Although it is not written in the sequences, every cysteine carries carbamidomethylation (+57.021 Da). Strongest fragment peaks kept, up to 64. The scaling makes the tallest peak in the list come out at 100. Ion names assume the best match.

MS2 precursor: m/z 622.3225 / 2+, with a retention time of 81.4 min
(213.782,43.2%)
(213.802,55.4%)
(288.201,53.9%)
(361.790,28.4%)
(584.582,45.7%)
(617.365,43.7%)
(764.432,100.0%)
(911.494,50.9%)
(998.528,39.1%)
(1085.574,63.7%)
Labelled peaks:
288.201  y2 +LR
617.365  y4 +K(lac)E
764.432  y5 +F
911.494  y6 +F
998.528  y7 +S
1085.574  y8 +S
Rank 1: SASSFFK(lac)ELR
Posterior probability: 90%
Precursor error: +4.8 ppm
Protein: 40S small subunit processome assembly factor 1 (FSAF1, Q8NDD1)
Protein's organism: Homo sapiens

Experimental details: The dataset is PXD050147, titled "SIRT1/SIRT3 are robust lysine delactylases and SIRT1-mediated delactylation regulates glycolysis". Sampled organism(s): Homo sapiens. Recorded for this sample: strain: HepG2; material: cells; health: hepatoblastoma; genotype: SIRT1 knockout; extract: lysine lactylation peptide enrichment (pan anti-Kla). Protein cleavage by trypsin. The spectra come from Q Exactive HF, and fragmentation was by HCD.